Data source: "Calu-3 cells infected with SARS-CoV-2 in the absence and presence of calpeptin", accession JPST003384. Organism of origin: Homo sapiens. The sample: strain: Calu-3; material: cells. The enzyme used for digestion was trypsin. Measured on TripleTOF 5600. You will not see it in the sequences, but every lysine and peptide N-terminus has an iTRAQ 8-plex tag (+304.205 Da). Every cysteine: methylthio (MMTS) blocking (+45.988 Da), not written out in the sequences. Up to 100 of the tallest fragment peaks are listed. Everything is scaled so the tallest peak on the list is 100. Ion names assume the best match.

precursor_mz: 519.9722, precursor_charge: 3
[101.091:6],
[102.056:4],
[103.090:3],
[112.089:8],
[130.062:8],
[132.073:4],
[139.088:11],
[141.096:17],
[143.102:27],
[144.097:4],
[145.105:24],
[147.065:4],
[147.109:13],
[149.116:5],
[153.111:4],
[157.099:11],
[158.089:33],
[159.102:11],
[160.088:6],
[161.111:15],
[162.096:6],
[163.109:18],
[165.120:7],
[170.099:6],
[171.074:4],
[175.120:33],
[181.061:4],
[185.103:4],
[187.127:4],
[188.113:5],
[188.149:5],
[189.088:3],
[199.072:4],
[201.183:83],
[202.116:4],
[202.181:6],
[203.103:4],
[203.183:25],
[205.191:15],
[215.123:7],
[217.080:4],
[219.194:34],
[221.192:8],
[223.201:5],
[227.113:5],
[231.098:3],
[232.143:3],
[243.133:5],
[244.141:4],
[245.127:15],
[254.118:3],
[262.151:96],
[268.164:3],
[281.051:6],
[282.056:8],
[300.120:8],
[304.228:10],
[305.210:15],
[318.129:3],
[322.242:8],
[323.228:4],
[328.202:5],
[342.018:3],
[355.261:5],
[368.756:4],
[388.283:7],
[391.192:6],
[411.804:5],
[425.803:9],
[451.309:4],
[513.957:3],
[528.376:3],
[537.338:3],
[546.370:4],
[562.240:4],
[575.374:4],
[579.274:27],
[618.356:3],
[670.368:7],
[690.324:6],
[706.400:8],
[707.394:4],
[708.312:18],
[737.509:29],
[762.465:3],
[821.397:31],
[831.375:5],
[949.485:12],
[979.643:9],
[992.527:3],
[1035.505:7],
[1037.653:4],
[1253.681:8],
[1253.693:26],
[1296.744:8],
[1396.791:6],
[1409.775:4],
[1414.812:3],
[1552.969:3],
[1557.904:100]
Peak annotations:
| m/z | ion |
|---|---|
| 175.120 | y1 |
| 262.151 | y2 |
| 391.192 | y3 |
| 579.274 | y5 |
| 708.312 | y6 |
| 821.397 | y7 |
| 737.509 | b1 |
| 425.803 | b2++ |
| 979.643 | b3 |
| 1296.744 | b6 |
| 158.089 | y1-NH3 |
| 244.141 | y2-H2O |
| 245.127 | y2-NH3 |
| 562.240 | y5-NH3 |
| 1557.904 | precursor |
| 300.120 | internal-EST-H2O |
| 318.129 | internal-EST |
| 102.056 | Imm-E |
| 305.210 | tag ion |
Sequence: KLESTESR
Certainty: 99%
Formula: C52[13C]14H116N18[15N]2O22
Precursor error: -2.3 ppm
Intensity explained: 40%
Bond coverage: 6 of 7
Precursor neutral mass: 1556.895 Da